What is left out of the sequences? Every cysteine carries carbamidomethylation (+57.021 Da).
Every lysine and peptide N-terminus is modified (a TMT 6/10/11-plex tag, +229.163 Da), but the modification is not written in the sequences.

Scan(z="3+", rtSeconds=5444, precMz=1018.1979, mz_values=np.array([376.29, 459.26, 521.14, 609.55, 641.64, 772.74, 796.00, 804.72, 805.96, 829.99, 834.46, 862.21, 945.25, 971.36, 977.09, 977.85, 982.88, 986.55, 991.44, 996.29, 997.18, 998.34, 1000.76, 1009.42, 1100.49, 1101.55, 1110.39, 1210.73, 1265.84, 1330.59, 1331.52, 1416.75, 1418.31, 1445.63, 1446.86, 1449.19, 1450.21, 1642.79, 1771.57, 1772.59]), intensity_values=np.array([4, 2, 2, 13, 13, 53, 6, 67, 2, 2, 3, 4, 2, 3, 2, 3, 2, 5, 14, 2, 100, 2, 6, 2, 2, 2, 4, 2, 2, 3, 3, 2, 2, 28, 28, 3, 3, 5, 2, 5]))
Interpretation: YQLSIHETEDPNDNRYLLVM(ox)K
Match confidence: probable
Alternative assignments: n/a
Monoisotopic mass: 3051.5741 Da
Bonds covered: 9 of 20
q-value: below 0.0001
From protein: Sodium/potassium-transporting ATPase subunit alpha-3 (Atp1a3, Q6PIC6)
Protein positions: 478-498
Protein's organism: Mus musculus
Order not fixed by the main ion series: Y1-Q2, L3-I5, T8-E9, P11-D13, N14-V19
Fragment assignments:
804.72: y11++
1445.63: b10
641.64: y8++
862.21: y12++
376.29: y1
1110.39: y16++
834.46: b5
971.36: b6
1100.49: b7
521.14: b2
1265.84: b19++
1101.55: b7 isotope
1771.57: b13
977.09: y14++

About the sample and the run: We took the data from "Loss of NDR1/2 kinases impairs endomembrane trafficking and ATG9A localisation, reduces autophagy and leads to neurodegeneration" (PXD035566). Material from Mus musculus was analysed. Sample conditions: strain: C57BL/6J background; material: hippocampus; time: postnatal day 20; extract: total proteome (phospho-enrichment flow-through), high-pH reversed-phase fraction; tmt mix: 5 control and 5 Ndr1/2 double knockout hippocampi; fraction: high-pH fraction 4. The digestion used trypsin. MS instrument: Orbitrap Eclipse | fragmentation: CID. Fragments were measured at unit resolution, so match them within 0.5 m/z.